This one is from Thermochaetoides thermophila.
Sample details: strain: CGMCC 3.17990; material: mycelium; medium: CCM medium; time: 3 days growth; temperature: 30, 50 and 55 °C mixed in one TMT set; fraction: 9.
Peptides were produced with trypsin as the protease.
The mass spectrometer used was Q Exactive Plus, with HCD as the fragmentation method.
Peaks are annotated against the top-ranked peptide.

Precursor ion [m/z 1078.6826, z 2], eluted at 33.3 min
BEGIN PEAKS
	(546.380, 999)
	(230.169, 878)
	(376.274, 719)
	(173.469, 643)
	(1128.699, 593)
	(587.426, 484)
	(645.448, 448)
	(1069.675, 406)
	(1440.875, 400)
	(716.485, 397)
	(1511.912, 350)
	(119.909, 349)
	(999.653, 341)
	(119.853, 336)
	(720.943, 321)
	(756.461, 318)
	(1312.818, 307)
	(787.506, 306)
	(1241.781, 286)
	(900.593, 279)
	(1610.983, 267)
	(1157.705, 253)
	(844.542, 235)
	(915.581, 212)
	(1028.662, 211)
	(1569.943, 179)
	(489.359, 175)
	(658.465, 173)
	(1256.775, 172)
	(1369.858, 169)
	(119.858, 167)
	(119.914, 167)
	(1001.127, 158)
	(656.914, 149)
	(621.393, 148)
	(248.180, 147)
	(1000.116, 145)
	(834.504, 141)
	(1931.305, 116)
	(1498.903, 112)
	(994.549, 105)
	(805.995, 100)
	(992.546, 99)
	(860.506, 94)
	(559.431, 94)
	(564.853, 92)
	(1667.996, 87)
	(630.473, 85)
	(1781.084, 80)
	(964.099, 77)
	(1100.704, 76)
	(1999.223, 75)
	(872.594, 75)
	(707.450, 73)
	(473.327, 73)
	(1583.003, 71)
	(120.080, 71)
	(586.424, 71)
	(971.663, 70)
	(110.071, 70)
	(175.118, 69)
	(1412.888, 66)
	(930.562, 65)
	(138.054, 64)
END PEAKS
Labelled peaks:
230.17	intact tag
376.27	y1
489.36	y2
546.38	y3
559.43	a1
587.43	b1
621.39	b7^2
630.47	a2
645.45	y4
656.91	b8^2
658.47	b2
716.49	y5
720.94	b9^2
756.46	b10^2
787.51	b3
806.00	b11^2
834.50	b12^2
844.54	y6
872.59	a4
900.59	b4
915.58	y7
971.66	a5
999.65	b5
1028.66	y8
1069.68	prec-18^2
1100.70	a6
1128.70	b6
1157.71	y9
1241.78	b7
1256.78	y10
1312.82	b8
1369.86	y11
1412.89	a9
1440.88	b9
1498.90	y12
1511.91	b10
1569.94	y13
1610.98	b11
1668.00	b12
1781.08	b13
Interpretation: [TMT6plex]-K[TMT6plex]AELVELAQAVGLK[TMT6plex]
Confidence: 99%
Elemental formula: C90[13C]12H177N20[15N]3O26 | Error: -2.0 ppm | Share of listed intensity explained: 77% | Bonds covered: 13 of 13 | From protein: Uncharacterized protein (CTHT_0062310, G0SE39) | Organism: Chaetomium thermophilum | Order taken from the database: none